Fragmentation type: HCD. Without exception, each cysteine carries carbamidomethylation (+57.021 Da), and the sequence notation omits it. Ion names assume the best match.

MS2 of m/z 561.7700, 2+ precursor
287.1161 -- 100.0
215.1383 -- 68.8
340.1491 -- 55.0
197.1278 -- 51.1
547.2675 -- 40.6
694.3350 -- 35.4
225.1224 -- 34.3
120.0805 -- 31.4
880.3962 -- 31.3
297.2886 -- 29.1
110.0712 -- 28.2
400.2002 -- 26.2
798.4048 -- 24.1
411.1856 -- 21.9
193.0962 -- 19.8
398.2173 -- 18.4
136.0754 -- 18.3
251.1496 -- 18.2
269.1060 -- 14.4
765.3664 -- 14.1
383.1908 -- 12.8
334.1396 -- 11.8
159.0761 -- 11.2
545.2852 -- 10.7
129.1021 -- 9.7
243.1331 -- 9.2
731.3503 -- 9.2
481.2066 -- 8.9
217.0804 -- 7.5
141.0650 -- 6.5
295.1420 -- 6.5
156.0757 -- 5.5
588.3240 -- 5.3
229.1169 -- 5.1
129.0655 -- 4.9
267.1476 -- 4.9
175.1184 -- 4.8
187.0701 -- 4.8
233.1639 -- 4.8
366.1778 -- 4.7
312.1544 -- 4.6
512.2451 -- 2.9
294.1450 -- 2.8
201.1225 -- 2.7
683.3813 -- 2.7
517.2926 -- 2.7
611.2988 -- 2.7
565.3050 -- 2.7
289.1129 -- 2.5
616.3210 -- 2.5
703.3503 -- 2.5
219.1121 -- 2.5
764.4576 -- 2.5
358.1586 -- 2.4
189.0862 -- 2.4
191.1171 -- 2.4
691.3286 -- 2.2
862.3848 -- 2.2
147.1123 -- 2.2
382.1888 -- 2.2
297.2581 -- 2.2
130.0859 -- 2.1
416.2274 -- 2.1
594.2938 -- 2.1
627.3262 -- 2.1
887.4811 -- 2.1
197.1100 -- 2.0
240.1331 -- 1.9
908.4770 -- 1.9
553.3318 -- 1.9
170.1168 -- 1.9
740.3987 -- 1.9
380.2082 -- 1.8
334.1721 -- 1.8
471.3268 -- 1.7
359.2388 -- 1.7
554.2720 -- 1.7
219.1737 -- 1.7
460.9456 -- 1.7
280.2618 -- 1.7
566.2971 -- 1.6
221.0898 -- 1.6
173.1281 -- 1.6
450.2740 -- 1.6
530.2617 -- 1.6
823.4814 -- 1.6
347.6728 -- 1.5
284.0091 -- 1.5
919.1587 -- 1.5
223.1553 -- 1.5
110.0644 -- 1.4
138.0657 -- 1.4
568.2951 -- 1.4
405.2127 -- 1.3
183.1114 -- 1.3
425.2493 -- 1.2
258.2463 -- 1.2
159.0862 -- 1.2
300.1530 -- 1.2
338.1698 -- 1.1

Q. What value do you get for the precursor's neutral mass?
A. (m/z − 1.00728) × 2 = 1121.525 Da.

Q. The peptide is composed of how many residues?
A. 9 residues long.

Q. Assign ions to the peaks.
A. 287.12: y2 +HM, 400.20: y3 +L, 547.27: y4 +F, 694.34: y5 +F, 347.67: y5++, 765.37: y6 +A, 383.19: y6++, 880.40: y7 +D, 243.13: b2 +EL, 358.16: b3 +D, 269.11: y2-H2O, 382.19: y3-H2O, 862.38: y7-H2O, 225.12: b2-H2O, 340.15: b3-H2O, 411.19: b4-H2O, 215.14: a2, 159.08: internal DA-CO, 187.07: internal DA, 191.12: internal AF-CO, 201.12: internal LD-CO, 219.11: internal AF, 223.16: internal LH-CO, 229.12: internal LD, 251.15: internal LH, 267.15: internal FF-CO, 295.14: internal FF, 300.15: internal LDA, 334.14: internal DAF, 366.18: internal AFF, 398.22: internal FLH, 481.21: internal DAFF, 545.29: internal FFLH, 110.07: Imm-H, 120.08: Imm-F

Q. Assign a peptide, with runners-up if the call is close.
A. ELDAFFLHM
Probability: 90%

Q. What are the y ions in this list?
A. y2, y3, y4, y5, y6 and y7.

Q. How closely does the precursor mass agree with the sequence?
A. The expected m/z is 561.7681, making the error +3.5 ppm.

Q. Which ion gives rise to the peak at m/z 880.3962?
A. m/z 880.3962, ion y7, the last 7 residues (DAFFLHM), charge 1+.

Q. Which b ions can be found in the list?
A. b2 and b3.